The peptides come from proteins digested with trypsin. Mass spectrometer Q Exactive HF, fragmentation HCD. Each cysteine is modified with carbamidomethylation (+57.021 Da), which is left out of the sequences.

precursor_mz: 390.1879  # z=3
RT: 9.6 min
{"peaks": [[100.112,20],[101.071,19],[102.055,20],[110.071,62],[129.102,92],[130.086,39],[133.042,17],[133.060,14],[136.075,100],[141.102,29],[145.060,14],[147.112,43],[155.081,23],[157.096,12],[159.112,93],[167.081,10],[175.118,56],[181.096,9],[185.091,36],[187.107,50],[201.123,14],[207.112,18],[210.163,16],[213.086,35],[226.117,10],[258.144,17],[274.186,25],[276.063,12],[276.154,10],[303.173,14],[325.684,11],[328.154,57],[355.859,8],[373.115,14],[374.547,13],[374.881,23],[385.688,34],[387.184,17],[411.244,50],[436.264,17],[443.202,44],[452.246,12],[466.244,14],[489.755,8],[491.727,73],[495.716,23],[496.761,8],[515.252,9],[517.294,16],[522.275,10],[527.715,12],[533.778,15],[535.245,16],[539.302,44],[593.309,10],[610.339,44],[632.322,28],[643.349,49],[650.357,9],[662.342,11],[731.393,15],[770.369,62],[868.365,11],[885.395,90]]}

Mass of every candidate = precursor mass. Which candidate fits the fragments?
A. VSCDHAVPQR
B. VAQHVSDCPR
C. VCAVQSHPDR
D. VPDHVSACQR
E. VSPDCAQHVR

E, which is VSPDCAQHVR. The matched b and y ions number 5 for A, 2 for B, 2 for C, 3 for D and 12 for E.

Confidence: near certain
Peak annotations:
a2: 159.112
y7: 885.395
y8^2: 491.727
H immonium: 110.071
y6: 770.369
y8^3: 328.154
y1: 175.118
b2: 187.107
y3: 411.244
y5: 610.339
y7^2: 443.202
y4: 539.302
internal SP: 185.091
internal PD: 213.086
y6^2: 385.688
y2: 274.186
Q immonium: 101.071
C(cam) immonium: 133.042
y9^2: 535.245
internal PDC: 373.115
internal DC: 276.063
internal SP-28: 157.096
y7-17: 868.365
y5-17: 593.309
internal SP-18: 167.081
y4-17: 522.275